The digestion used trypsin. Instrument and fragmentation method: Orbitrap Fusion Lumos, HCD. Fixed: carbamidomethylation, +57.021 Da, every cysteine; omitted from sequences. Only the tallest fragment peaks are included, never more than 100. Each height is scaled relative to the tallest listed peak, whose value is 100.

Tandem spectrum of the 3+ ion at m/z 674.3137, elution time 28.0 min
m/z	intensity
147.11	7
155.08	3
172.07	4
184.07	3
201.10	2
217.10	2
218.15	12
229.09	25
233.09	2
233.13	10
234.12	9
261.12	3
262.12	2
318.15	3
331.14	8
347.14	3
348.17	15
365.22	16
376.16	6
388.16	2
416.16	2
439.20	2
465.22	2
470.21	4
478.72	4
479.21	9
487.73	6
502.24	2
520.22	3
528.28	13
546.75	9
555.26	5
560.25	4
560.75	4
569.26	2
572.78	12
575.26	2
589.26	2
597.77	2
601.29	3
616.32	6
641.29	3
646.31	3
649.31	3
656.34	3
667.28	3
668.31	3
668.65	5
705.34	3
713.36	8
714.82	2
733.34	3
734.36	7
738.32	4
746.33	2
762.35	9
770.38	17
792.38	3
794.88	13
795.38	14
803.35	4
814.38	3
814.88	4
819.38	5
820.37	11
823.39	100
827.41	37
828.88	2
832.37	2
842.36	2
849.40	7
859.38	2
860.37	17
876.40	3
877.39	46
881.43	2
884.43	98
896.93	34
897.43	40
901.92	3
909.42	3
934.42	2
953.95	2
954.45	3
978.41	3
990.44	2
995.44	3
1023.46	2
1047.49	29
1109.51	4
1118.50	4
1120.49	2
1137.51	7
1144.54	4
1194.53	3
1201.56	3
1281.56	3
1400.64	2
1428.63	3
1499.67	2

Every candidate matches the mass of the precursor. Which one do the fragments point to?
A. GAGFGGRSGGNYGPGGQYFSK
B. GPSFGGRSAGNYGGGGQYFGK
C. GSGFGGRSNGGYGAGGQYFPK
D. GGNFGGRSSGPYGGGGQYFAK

Option D.

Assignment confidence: very strong
Ion assignments:
147.11,y1
218.15,y2
365.22,y3
528.28,y4
656.34,y5
713.36,y6
770.38,y7
827.41,y8
884.43,y9
1047.49,y10
1144.54,y11
572.78,y11²⁺
1201.56,y12
601.29,y12²⁺
794.88,y16²⁺
823.39,y17²⁺
896.93,y18²⁺
953.95,y19²⁺
229.09,b3
376.16,b4
646.31,b7
733.34,b8
820.37,b9
877.39,b10
439.20,b10²⁺
487.73,b11²⁺
1137.51,b12
569.26,b12²⁺
1194.53,b13
597.77,b13²⁺
814.38,y17-H2O²⁺
814.88,y17-NH3²⁺
416.16,b5-NH3
803.35,b9-NH3
859.38,b10-H2O
860.37,b10-NH3
478.72,b11-H2O²⁺
479.21,b11-NH3²⁺
1120.49,b12-NH3
560.25,b12-H2O²⁺
560.75,b12-NH3²⁺
589.26,b13-NH3²⁺
738.32,b17-H2O²⁺
201.10,a3
348.17,a4
792.38,a9
849.40,a10
1109.51,a12
668.31,p-H2O³⁺
668.65,p-NH3³⁺
155.08,int(GP)
172.07,int(GN)
233.13,int(PY-CO)
234.12,int(NF-CO)
261.12,int(PY)
262.12,int(NF)
318.15,int(GPY)
795.38,y16²⁺ iso1
897.43,y18²⁺ iso1
954.45,y19²⁺ iso1